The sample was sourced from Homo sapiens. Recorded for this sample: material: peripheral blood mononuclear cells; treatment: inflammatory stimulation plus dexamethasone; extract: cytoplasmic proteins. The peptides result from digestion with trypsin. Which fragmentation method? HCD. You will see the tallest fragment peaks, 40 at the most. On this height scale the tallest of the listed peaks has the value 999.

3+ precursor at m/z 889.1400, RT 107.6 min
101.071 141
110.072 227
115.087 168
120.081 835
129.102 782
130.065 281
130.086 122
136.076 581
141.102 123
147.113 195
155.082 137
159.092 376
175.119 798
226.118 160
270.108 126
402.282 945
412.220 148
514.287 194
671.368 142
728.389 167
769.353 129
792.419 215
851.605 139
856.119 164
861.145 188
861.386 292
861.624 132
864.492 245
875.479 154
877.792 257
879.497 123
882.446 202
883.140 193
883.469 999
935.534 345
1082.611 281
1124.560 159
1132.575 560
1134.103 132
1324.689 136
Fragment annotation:
175.119,y1
402.282,y3
864.492,y7
935.534,y8
1082.611,y9
1324.689,y11
514.287,b8^2
671.368,b11^2
728.389,b12^2
792.419,b13^2
1132.575,b19^2
875.479,y15-17^2
769.353,b6-17
882.446,b7-17
883.140,parent-18^3
883.469,parent-17^3
101.071,Imm-Q
120.081,Imm-F
Call: SREREQIKSLNNQFASFIDKVR
P(correct): 0.90
Could also be: none
Mods: none | Explained intensity: 57% | Bond coverage: 8 of 21 | Species: Homo sapiens | Observed mass: 2664.398 Da